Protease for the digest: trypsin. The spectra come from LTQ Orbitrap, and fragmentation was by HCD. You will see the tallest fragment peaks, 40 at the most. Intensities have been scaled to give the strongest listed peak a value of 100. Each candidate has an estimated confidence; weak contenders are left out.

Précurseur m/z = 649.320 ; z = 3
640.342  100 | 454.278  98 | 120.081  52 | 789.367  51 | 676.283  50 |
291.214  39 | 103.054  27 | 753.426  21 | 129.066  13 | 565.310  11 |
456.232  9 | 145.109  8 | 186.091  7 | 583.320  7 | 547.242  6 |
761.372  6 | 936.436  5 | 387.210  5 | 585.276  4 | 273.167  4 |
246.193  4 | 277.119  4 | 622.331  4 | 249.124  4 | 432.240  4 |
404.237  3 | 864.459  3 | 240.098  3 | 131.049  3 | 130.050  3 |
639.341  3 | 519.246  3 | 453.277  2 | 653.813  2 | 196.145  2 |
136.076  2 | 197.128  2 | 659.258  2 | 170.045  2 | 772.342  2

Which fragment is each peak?
291.214,y1
454.278,y2
583.320,y3
640.342,y4
753.426,y5
273.167,b1
387.210,b2
547.242,b3
676.283,b4
789.367,b5
936.436,b6
565.310,y3-H2O
622.331,y4-H2O
864.459,y6-NH3
432.240,y6-H2O^2+
659.258,b4-NH3
772.342,b5-NH3
519.246,a3
761.372,a5
249.124,internal FE-CO
277.119,internal FE
120.081,Imm-F
136.076,Imm-Y
145.109,intact tag

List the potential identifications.
#1 [iTRAQ4plex]-QNC[Carbamidomethyl]ELFEQLGEYK[iTRAQ4plex] (prob. 99%)

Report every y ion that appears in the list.
y1, y2, y3, y4 and y5.

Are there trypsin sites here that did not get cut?
None.

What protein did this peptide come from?
Albumin (ALB, P02768), residues 414 to 426.